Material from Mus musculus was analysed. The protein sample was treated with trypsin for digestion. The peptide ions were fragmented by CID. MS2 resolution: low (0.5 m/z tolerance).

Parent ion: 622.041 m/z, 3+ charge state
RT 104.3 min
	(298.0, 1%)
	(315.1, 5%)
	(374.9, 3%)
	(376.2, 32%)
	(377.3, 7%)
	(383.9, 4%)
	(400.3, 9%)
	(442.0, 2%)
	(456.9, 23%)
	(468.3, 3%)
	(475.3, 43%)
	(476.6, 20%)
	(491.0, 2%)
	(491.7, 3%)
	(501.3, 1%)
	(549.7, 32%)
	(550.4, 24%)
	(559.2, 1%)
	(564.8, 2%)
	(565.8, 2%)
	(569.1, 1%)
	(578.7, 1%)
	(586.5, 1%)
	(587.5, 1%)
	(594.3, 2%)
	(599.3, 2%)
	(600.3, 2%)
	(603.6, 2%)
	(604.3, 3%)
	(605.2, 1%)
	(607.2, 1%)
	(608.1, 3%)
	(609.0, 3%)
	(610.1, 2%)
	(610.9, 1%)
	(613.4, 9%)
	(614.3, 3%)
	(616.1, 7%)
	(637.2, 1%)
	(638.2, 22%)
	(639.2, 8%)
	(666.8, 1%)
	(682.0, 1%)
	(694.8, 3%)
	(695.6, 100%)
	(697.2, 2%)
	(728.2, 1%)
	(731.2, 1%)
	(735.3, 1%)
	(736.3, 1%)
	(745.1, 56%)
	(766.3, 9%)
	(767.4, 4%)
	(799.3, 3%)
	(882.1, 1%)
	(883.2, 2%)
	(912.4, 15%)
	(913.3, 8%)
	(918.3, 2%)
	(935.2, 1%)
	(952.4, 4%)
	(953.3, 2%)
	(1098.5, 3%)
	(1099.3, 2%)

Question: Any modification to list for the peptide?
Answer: Yes. Modification(s): a TMT 6/10/11-plex tag on the N-terminus and a TMT 6/10/11-plex tag on K12.

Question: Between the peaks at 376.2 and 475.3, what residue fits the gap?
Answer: The match is valine (V): gap 99.1, residue mass 99.1.

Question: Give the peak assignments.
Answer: 376.2 = y1 +K(+229.16), 475.3 = y2 +V, 638.2 = y3 +Y, 766.3 = y4 +Q, 383.9 = y4++, 952.4 = y5 +W, 476.6 = y5++, 600.3 = b4, 799.3 = b6 +QA, 400.3 = b6++, 912.4 = b7 +L, 456.9 = b7++, 1098.5 = b8 +W, 549.7 = b8++, 695.6 = b10++ +QY, 745.1 = b11++ +V, 377.3 = y1 isotope, 639.2 = y3 isotope, 767.4 = y4 isotope, 913.3 = b7 isotope, 953.3 = y5 isotope

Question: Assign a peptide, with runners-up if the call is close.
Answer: (+229.16)-SAIVQALWQYVK(+229.16)
Estimated probability: 0.99

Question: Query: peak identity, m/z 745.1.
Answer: The peak at m/z 745.1 is assigned to b11++, which represents the first 11 residues (SAIVQALWQYV), charge 2+.

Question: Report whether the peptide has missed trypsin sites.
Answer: Missed sites: 0.

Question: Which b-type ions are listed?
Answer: b4, b6, b7, b8, b10 and b11.